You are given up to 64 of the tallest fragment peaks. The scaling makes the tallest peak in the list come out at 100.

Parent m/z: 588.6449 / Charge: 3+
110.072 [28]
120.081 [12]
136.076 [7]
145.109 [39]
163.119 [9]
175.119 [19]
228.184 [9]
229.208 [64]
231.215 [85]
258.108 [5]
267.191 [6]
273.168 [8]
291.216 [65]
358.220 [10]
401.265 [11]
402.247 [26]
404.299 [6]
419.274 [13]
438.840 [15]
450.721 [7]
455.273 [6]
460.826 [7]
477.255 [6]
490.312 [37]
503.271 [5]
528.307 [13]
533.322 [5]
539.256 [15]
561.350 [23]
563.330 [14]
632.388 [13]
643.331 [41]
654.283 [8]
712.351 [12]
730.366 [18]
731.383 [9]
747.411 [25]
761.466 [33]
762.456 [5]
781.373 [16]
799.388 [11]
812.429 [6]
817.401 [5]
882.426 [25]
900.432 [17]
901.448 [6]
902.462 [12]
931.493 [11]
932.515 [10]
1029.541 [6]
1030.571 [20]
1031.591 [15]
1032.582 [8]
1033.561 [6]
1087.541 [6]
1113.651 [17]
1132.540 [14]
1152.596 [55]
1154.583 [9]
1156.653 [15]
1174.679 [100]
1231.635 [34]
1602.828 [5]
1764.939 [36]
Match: [iTRAQ4plex]-HVFDSSTVDAAAQK[iTRAQ4plex] 0.99
Modified residues: an iTRAQ 4-plex tag on the N-terminus and an iTRAQ 4-plex tag on K14 | Formula: C71[13C]6H122N20[15N]2O25 | Precursor mass error: +2.0 ppm | Neutral mass: 1762.913 Da | Order taken from the database: H1-F3, T7-V8
Peak annotations: y1 (291.216), b4 (643.331), intact tag (145.109), y3 (490.312), imm. H (110.072), y2-NH3 (402.247), y6 (747.411), y4 (561.350), b5 (730.366), b7-H2O (900.432), b9 (1132.540), y5 (632.388), y2 (419.274), b3 (528.307), b5-H2O (712.351), imm. F (120.081), b6-H2O (799.388), y2-H2O (401.265), b7-H2O 2+ (450.721), int. DAA (258.108), b6 (817.401)

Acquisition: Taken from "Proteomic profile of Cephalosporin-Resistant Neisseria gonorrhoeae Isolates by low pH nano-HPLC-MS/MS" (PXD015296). The sample derives from Neisseria gonorrhoeae. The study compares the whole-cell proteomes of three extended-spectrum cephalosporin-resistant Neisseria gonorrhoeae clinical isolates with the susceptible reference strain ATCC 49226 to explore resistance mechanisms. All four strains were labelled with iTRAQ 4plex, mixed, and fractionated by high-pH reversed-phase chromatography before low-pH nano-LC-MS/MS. Experimental condition: material: cells; medium: GC agar; time: 20 h growth; extract: whole-cell lysate, tryptic peptides; itraq channels: reference strain ATCC 49226 (114) and three cephalosporin-resistant clinical isolates (115, 116, 117). Proteins were digested with trypsin. For these measurements the instrument was Q Exactive.